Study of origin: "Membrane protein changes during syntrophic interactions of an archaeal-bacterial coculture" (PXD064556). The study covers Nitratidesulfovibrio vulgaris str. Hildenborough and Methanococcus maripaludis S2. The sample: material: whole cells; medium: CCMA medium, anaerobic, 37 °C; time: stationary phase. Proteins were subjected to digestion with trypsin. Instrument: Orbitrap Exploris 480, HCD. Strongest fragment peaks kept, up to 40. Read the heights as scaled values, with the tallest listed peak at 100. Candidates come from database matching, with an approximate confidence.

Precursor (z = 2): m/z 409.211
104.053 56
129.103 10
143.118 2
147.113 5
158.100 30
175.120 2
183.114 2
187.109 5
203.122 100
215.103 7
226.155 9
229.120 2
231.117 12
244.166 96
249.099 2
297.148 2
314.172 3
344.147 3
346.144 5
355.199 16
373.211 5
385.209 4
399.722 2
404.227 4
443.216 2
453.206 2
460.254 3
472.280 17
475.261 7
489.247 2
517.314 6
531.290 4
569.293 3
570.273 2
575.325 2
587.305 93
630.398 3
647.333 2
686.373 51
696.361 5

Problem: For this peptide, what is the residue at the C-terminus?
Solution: Lysine, written K.

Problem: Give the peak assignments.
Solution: 147.11: y1 +K, 244.17: y2 +P, 373.21: y3 +E, 472.28: y4 +V, 587.31: y5 +D, 686.37: y6 +V, 231.12: b2 +MV, 346.14: b3 +D, 129.10: y1-H2O, 226.16: y2-H2O, 355.20: y3-H2O, 569.29: y5-H2O, 203.12: a2, 187.11: VD-CO internal, 215.10: VD internal, 229.12: VE internal, 314.17: VDV internal, 344.15: DVE internal, 443.22: VDVE internal, 104.05: M immonium

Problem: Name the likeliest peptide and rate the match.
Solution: MVDVEPK 99%

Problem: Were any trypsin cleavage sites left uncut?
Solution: The peptide contains none.